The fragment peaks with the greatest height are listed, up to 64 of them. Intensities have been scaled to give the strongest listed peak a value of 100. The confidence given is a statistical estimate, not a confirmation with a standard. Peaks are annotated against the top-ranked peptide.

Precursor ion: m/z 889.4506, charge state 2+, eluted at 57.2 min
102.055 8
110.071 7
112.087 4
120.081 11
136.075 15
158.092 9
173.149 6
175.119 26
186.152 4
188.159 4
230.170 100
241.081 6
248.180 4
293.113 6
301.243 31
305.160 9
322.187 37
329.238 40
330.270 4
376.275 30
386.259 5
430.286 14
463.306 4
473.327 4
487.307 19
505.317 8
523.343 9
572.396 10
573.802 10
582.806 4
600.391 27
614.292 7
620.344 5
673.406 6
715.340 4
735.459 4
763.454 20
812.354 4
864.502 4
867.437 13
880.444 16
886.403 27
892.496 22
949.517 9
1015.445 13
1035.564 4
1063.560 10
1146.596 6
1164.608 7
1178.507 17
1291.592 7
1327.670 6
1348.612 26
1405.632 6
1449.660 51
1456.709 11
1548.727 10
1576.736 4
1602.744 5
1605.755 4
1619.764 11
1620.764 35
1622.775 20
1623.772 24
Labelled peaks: 102.055 -> imm E, 112.087 -> imm R-NH3, 120.081 -> imm F, 136.075 -> imm Y, 158.092 -> y1-NH3, 175.119 -> y1, 230.170 -> whole tag, 293.113 -> int YE, 301.243 -> a1, 305.160 -> y2-NH3, 322.187 -> y2, 329.238 -> b1, 430.286 -> b2, 487.307 -> b3, 572.396 -> a4, 600.391 -> b4, 614.292 -> y4, 715.340 -> y5, 735.459 -> a5, 763.454 -> b5, 812.354 -> y6-NH3, 864.502 -> a6, 880.444 -> precursor-H2O(2+), 886.403 -> y7, 892.496 -> b6, 949.517 -> b7, 1015.445 -> y8, 1035.564 -> a8, 1063.560 -> b8, 1146.596 -> b9-H2O, 1164.608 -> b9, 1178.507 -> y9, 1291.592 -> y10, 1327.670 -> b10, 1348.612 -> y11, 1449.660 -> y12, 1456.709 -> b11
Peptide call: (+229.16)-VTGLYEGNTYEFR
Confidence: high
Other candidates: nothing close
Theoretical neutral mass: 1776.8886 Da; Precursor mass error: -1.1 ppm; Backbone bonds with an ion: 12 of 12; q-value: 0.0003; Protein match: Titin (Ttn, A2ASS6); Location: 19553-19565; Organism: Mus musculus; Observed mass: 1776.887 Da; Order taken from the database: none

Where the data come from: The biological source of the sample is Mus musculus. Sample conditions: strain: C57BL/6J; material: quadriceps muscle; extract: TiO2 phosphopeptide enrichment (acetyl-lysine flow-through); sex: female; mixed groups: young, aged, aged + Corylin, pooled reference. The sample was digested using trypsin. Note that the instrument was Orbitrap Fusion Lumos.